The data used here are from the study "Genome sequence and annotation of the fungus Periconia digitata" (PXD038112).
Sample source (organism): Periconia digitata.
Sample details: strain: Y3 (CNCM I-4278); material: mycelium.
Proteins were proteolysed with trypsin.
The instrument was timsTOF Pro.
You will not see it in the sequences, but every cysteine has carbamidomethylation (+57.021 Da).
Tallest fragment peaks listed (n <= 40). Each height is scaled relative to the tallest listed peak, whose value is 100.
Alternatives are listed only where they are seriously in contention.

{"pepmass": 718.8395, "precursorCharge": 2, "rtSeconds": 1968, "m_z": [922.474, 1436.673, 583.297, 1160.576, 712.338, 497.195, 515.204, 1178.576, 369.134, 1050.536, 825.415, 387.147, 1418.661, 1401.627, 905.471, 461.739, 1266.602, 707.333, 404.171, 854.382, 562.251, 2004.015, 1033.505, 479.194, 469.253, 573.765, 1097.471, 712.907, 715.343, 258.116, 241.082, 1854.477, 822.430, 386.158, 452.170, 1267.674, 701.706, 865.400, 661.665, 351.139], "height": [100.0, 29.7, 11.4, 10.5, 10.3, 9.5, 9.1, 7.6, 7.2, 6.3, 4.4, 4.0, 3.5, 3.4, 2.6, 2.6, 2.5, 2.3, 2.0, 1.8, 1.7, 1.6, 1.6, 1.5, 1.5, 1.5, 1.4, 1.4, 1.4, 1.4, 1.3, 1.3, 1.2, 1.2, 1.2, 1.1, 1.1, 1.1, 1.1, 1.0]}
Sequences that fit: {"EEQQPLENFFR": "99%"}
Elemental formula: C64H93N17O21
Monoisotopic mass: 1435.6732 Da
Mass error: -6.1 ppm
Share of listed intensity explained: 86%
Bonds covered: 7 of 10
Source protein: FACT complex subunit POB3 (PDIGIT_LOCUS8944, A0A9W4XSE9)
Protein positions: 490-500
Species: Periconia digitata
Measured neutral mass: 1435.664 Da
Order not shown by the fragments: F9-R11
Peaks accounted for:
922.474  y7
1436.673  p
583.297  y4
1160.576  y9-H2O
712.338  y5
497.195  b4-H2O
515.204  b4
1178.576  y9
369.134  b3-H2O
1050.536  y8
825.415  y6
387.147  b3
461.739  y7²⁺
707.333  b6-H2O
854.382  b7
1033.505  y8-NH3
469.253  y3
1097.471  b9-H2O
241.082  b2-H2O